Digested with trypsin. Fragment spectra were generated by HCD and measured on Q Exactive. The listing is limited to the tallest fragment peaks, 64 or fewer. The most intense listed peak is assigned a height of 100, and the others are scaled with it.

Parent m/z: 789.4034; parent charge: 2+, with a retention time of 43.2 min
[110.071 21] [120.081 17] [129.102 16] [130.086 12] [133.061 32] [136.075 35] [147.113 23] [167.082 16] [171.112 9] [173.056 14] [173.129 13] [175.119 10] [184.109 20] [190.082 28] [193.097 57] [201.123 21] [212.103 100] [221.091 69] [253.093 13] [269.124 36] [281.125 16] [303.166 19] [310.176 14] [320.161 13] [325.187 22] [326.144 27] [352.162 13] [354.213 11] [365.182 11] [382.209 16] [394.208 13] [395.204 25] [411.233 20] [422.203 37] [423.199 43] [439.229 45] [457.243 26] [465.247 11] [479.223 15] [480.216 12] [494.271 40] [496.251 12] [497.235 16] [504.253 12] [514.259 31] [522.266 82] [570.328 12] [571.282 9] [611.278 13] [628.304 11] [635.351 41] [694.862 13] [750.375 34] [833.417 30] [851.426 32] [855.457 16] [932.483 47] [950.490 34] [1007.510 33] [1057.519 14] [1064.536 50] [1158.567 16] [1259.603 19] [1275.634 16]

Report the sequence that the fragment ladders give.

For precursor m/z 789.4034 and charge 2+: neutral mass 1576.792 Da.

y fragments, read from the C-terminus, starting with one water and one proton (19.018):
y1 133.061: +114.043 = N
y2 190.082: +57.021 = G
y3 303.166: +113.084 = L/I
y5 514.259: +211.093 = a gap that fits N + P (order open)
y6 571.282: +57.023 = G
y7 628.304: +57.022 = G
MH+ minus the last y ion: 949.50 = an open gap

b series from the N-terminal end, starting value H+ (1.007):
b2 171.112: +170.105 = a gap that fits A + V, or G + L/I (order open)
b4 423.199: +252.087 = a gap that fits D + H (order open)
b5 522.266: +99.067 = V
b6 635.351: +113.085 = L/I
b7 750.375: +115.024 = D
b8 851.426: +101.051 = T
b9 950.490: +99.064 = V
b10 1007.510: +57.020 = G
b11 1064.536: +57.026 = G
b13 1275.634: +211.098 = a gap that fits N + P (order open)
From the final b ion to the full peptide (MH+, water subtracted): 284.15 = a gap that fits Q + R (order open)

These steps get as far as (170.105 Da)(252.087 Da)VLDTVGG(211.098 Da)LGN, leaving the gaps open. Read L as L or I.

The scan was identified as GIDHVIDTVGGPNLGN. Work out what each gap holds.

The gap of 170.105 is GI, calculated 170.106.
The gap of 252.087 is DH, calculated 252.086.
The gap of 211.098 is PN, calculated 211.096.
The whole peptide comes to 1576.785 Da, against 1576.792 measured.

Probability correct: 99%
Explained peaks: 110.071 = Imm-H, 133.061 = y1, 171.112 = b2, 173.056 = y2-NH3, 173.129 = int TV-CO, 184.109 = int PN-CO, 190.082 = y2, 201.123 = int TV, 212.103 = int PN, 253.093 = int DH, 269.124 = int GPN, 303.166 = y3, 325.187 = int PNL, 326.144 = int GGPN, 352.162 = int DHV, 382.209 = int GPNL, 395.204 = a4, 423.199 = b4, 465.247 = int IDHV, 494.271 = a5, 497.235 = y5-NH3, 504.253 = b10++, 514.259 = y5, 522.266 = b5, 571.282 = y6, 611.278 = y7-NH3, 628.304 = y7, 635.351 = b6, 694.862 = b14++, 750.375 = b7, 833.417 = b8-H2O, 851.426 = b8, 932.483 = b9-H2O, 950.490 = b9, 1007.510 = b10, 1064.536 = b11, 1275.634 = b13